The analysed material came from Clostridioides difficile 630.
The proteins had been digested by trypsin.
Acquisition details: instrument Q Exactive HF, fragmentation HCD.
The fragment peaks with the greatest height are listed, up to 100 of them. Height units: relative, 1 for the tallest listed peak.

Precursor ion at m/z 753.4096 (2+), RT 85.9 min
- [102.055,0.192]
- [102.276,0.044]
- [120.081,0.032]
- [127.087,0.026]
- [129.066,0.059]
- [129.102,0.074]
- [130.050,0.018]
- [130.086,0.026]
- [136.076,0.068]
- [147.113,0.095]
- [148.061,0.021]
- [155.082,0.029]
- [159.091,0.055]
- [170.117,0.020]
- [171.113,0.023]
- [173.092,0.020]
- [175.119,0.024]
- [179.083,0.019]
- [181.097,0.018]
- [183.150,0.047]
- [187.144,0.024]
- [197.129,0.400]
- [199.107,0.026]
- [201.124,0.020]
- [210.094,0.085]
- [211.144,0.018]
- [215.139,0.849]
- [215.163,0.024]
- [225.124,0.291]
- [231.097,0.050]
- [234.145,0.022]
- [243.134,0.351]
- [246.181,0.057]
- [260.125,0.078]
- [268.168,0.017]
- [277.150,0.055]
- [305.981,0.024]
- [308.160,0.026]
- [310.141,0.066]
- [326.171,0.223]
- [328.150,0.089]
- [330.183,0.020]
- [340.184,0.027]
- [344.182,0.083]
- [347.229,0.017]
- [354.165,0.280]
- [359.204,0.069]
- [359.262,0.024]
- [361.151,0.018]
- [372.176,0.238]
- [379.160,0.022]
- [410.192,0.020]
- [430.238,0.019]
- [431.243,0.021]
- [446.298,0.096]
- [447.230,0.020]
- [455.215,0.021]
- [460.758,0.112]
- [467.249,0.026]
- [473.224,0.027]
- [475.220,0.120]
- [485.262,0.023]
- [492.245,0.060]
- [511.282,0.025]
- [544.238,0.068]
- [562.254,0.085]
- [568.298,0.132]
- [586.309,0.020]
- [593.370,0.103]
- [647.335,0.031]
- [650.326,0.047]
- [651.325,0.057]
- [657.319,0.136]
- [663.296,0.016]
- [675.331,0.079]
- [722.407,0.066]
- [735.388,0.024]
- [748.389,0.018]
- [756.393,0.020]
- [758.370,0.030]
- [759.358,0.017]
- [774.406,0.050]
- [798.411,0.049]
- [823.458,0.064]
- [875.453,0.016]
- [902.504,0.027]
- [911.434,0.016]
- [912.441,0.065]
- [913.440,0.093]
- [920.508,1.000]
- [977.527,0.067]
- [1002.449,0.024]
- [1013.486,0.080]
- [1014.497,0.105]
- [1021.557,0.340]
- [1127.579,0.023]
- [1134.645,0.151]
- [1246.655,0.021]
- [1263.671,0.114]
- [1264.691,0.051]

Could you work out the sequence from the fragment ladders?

Precursor: m/z 753.4096; charge: 2+; neutral mass: 1504.805 Da.

y-ion series, C-terminus onward, starting at 19.018 (water plus a proton):
y1 147.113: +128.095 = K
y2 246.181: +99.068 = V
y3 359.262: +113.081 = L/I
y4 446.298: +87.036 = S
y5 593.370: +147.072 = F
y6 722.407: +129.037 = E
y7 823.458: +101.051 = T
y8 920.508: +97.050 = P
y9 1021.557: +101.049 = T
y10 1134.645: +113.088 = L/I
From the end of the y ladder to the whole peptide (MH+): 371.17 = a gap, left open

b ions read from the N-terminal end; the starting point is a proton (1.007):
b2 243.134: +242.127 = possibly E + L/I, or K + N
b3 372.176: +129.042 = E
b4 485.262: +113.086 = L/I
b5 586.309: +101.047 = T

Sequence with mass gaps: [gap 242.127]ELTPTEFSLVK. L stands for leucine or isoleucine, which have the same mass.

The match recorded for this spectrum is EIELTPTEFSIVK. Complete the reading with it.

EI accounts for the 242.127 gap (calc. 242.127).
Whole peptide: calculated 1504.802 Da, measured 1504.805.

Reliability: firm
Labelled peaks: 147.113 (y1+); 246.181 (y2+); 359.262 (y3+); 446.298 (y4+); 593.370 (y5+); 722.407 (y6+); 823.458 (y7+); 920.508 (y8+); 460.758 (y8++); 1021.557 (y9+); 511.282 (y9++); 1134.645 (y10+); 243.134 (b2+); 372.176 (b3+); 485.262 (b4+); 586.309 (b5+); 129.102 (y1-H2O+); 130.086 (y1-NH3+); 902.504 (y8-H2O+); 1246.655 (y11-NH3+); 225.124 (b2-H2O+); 354.165 (b3-H2O+); 467.249 (b4-H2O+); 568.298 (b5-H2O+); 102.055 (a1+); 215.139 (a2+); 344.182 (a3+); 171.113 (int. TP-CO); 181.097 (int. TP-H2O); 199.107 (int. TP); 201.124 (int. SI); 231.097 (int. TE); 310.141 (int. PTE-H2O); 328.150 (int. PTE); 475.220 (int. PTEF); 562.254 (int. PTEFS); 675.331 (int. PTEFSI); 120.081 (F immonium)